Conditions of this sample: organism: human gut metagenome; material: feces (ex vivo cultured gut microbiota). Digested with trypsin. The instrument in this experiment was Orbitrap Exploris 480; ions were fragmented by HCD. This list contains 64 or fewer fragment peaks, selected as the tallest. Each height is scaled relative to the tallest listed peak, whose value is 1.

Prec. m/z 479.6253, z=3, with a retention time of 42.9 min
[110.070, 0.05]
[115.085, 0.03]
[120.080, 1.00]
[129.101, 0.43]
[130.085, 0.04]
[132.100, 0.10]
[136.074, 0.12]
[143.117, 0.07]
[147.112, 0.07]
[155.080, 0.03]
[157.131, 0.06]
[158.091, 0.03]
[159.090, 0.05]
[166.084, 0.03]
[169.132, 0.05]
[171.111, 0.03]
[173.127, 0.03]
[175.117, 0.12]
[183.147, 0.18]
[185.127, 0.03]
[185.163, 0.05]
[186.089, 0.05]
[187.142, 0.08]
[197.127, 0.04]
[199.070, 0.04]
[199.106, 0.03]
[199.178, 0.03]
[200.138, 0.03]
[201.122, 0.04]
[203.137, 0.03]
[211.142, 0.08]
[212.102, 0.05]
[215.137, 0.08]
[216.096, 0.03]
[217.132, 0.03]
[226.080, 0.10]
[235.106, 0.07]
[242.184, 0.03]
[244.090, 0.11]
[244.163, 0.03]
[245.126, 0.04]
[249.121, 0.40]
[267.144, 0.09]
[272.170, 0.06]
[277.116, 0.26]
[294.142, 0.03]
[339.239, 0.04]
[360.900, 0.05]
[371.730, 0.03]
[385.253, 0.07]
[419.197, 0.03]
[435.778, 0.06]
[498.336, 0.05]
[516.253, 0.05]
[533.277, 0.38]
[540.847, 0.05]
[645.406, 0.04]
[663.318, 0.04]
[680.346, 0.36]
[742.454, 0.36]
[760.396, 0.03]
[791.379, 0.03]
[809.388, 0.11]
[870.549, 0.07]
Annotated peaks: 120.080 (Imm-F); 158.091 (y1-NH3+); 175.117 (y1+); 216.096 (a2+); 226.080 (b2-H2O+); 244.090 (b2+); 272.170 (y2+); 360.900 (y9+++); 371.730 (y6++); 385.253 (y3+); 435.778 (y7++); 498.336 (y4+); 540.847 (y9++); 645.406 (y5+); 742.454 (y6+); 870.549 (y7+)
Peptide call: ENLPIKPFILPR, probability 0.99
Monoisotopic mass: 1435.8551 Da | Mass error: -0.7 ppm | Share of listed intensity explained: 35% | Bonds covered: 9 of 11 | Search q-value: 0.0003